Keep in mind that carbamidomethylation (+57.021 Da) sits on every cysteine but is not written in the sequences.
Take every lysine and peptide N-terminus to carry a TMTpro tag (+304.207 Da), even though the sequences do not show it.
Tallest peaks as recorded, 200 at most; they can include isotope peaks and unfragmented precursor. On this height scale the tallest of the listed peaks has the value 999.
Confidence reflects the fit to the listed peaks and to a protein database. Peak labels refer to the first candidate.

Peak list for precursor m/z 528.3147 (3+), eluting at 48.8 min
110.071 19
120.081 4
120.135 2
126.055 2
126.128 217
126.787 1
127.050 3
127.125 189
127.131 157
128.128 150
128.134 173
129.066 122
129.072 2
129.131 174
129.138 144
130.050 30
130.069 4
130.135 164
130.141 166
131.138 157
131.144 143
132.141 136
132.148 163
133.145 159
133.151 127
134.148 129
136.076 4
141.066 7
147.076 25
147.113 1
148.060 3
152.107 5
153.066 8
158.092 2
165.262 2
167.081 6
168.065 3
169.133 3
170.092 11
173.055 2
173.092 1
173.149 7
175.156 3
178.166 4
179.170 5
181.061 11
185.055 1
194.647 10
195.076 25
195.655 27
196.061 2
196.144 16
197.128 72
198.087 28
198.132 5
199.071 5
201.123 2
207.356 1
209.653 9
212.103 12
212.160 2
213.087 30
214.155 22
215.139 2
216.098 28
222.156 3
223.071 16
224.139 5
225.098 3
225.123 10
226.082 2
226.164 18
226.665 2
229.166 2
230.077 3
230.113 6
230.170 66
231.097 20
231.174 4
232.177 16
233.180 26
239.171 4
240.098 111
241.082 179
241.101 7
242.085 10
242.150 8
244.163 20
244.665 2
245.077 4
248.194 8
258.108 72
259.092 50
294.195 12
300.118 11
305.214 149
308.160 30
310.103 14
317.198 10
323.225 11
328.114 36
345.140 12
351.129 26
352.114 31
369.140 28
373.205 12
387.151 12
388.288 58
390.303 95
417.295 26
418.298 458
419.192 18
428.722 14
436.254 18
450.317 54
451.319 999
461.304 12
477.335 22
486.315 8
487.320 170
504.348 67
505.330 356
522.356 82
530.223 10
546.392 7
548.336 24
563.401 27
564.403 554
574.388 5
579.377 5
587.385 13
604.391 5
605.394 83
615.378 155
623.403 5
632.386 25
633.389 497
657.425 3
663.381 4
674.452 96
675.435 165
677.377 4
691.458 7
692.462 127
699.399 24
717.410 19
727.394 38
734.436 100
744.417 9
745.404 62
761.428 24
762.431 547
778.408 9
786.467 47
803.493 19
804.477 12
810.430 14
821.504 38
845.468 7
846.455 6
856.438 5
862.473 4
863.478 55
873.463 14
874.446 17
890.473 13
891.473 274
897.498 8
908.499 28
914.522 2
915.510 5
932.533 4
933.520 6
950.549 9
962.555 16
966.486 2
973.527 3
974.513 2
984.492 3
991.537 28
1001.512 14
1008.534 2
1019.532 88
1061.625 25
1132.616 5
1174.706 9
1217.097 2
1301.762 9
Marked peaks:
y1 +K	451.319
y1++	226.164
y2 +L	564.403
y3 +Q	692.462
y4 +E	821.504
y5 +E	950.549
b1 +L	418.298
b2 +S	505.330
b3 +Q	633.389
b4 +E	762.431
b5 +E	891.473
b6 +Q	1019.532
b7 +L	1132.616
y2-H2O	546.392
y3-H2O	674.452
y3-NH3	675.435
y4-H2O	803.493
y4-NH3	804.477
y5-H2O	932.533
y5-NH3	933.520
b2-H2O	487.320
b3-H2O	615.378
b4-H2O	744.417
b4-NH3	745.404
b5-H2O	873.463
b5-NH3	874.446
b6-H2O	1001.512
a1	390.303
a2	477.335
a3	605.394
a4	734.436
a5	863.478
a6	991.537
int(SQ-H2O)	198.087
int(QL-CO)	214.155
int(SQ)	216.098
int(QE-CO)	230.113
int(EE-CO)	231.097
int(QE-H2O)	240.098
int(EE-H2O)	241.082
int(QL)	242.150
int(QE)	258.108
int(EE)	259.092
int(SQE)	345.140
int(QEE-H2O)	369.140
int(QEE)	387.151
tag ion	305.214
tag reporter	126.128
tag reporter	127.125
tag reporter	127.131
tag reporter	128.128
tag reporter	128.134
tag reporter	129.131
tag reporter	129.138
tag reporter	130.135
tag reporter	130.141
tag reporter	131.138
tag reporter	131.144
tag reporter	132.141
tag reporter	132.148
tag reporter	133.145
tag reporter	133.151
tag reporter	134.148
y1++ isotope	226.665
int(QE-H2O) isotope	241.101
int(EE-H2O) isotope	242.085
Top candidate: LSQEEQLK (99%)
Modified residues: only the fixed ones
Monoisotopic mass: 1581.9223 Da
Matched intensity: 83%
Bonds covered: 7 of 7
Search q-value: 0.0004
Protein's organism: Rattus norvegicus
Order not fixed by the main ion series: none

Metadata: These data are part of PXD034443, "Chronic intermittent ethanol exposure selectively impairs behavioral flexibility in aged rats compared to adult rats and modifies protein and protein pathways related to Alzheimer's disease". Organism: Rattus norvegicus. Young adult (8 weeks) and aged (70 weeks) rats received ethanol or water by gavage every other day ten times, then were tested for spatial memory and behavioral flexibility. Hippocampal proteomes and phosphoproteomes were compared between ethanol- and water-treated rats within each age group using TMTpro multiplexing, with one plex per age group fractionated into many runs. Conditions of this sample: material: hippocampus; time: young adult (8 weeks old at start); tmt mix: ethanol gavage and water gavage rats; fraction: 23. Peptides were produced with trypsin as the protease. Tandem mass spectra were obtained on Q Exactive HF.